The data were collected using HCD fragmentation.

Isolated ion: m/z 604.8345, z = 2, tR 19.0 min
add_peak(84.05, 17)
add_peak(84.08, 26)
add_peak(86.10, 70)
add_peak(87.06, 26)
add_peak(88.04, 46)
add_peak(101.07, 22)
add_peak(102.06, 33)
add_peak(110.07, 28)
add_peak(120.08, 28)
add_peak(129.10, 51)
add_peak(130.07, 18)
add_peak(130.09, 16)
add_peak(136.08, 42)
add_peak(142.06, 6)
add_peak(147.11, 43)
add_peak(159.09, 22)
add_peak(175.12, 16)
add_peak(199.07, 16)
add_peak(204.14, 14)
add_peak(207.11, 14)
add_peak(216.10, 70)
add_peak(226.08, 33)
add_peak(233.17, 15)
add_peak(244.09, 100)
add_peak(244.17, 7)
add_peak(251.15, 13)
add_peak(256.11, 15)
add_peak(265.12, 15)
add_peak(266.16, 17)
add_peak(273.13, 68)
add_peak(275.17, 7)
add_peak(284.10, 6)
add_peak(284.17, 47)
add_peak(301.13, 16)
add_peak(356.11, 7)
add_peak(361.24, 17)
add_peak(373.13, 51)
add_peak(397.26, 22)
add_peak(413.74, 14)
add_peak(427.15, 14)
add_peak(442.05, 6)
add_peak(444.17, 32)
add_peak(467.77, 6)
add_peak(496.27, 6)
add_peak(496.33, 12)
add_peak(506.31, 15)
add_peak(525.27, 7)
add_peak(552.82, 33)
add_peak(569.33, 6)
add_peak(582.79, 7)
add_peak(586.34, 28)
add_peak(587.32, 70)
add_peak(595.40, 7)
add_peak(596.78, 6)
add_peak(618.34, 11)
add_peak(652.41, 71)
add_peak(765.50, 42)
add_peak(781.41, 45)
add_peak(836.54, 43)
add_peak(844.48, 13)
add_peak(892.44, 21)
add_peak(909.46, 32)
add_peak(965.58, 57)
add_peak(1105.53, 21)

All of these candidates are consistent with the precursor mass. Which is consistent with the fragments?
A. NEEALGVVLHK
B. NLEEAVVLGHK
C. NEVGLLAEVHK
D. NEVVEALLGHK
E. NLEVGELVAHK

A. Looking at matched b and y ions, we get 11 for A, 3 for B, 4 for C, 4 for D and 2 for E.

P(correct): 99%
Peak labels: 244.09 is b2 | 652.41 is y6 | 216.10 is a2 | 86.10 is imm. L/I | 965.58 is y9 | 129.10 is y1-18 | 373.13 is b3 | 284.17 is y2 | 836.54 is y8 | 147.11 is y1 | 765.50 is y7 | 102.06 is imm. E | 226.08 is b2-18 | 444.17 is b4 | 110.07 is imm. H | 84.08 is imm. K-17 | 87.06 is a1 | 397.26 is y3 | 84.05 is imm. E-18 | 266.16 is y2-18 | 130.09 is y1-17 | 427.15 is b4-17 | 251.15 is internal LH | 595.40 is y5 | 356.11 is b3-17